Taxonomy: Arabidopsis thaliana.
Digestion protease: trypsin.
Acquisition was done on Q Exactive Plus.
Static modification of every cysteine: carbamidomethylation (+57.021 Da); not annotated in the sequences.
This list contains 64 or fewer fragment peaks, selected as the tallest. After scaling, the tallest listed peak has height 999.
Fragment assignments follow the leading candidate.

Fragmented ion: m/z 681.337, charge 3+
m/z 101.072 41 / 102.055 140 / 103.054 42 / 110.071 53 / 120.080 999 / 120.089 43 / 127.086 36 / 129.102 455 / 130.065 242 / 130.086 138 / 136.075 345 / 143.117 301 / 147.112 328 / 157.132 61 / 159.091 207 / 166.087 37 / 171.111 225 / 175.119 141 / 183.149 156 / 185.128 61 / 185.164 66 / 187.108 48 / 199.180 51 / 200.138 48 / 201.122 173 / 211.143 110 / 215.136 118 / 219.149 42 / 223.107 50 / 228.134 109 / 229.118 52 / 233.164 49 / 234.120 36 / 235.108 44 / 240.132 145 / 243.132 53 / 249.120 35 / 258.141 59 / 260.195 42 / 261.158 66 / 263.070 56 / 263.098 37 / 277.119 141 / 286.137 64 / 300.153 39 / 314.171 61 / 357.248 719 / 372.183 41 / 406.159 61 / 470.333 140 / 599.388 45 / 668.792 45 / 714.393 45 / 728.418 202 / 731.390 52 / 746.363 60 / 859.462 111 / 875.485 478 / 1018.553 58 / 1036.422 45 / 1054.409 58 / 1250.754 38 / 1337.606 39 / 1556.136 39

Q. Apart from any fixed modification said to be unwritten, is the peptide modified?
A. Yes. What should be reported: oxidation on M7.

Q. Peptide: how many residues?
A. The peptide is 16 residues long.

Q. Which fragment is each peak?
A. 102.055 is a1; 120.080 is immonium F; 129.102 is y1-H2O; 130.086 is y1-NH3; 147.112 is y1; 159.091 is immonium W; 183.149 is int(IP-CO); 201.122 is int(DI-CO); 211.143 is int(IP); 215.136 is int(EI-CO); 229.118 is int(DI); 233.164 is int(IF-CO); 235.108 is int(FS); 240.132 is b2-H2O; 243.132 is int(EI); 249.120 is int(FE-CO); 258.141 is b2; 260.195 is y2; 261.158 is int(IF); 263.070 is int(M[Oxidation]D); 277.119 is int(FE); 357.248 is y3; 372.183 is b3; 406.159 is int(FEE); 470.333 is y4; 599.388 is y5; 728.418 is y6; 875.485 is y7; 1036.422 is b8-H2O; 1054.409 is b8

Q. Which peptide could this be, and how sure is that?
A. EKNFSWM[Oxidation]DIFEEIPIK (0.99)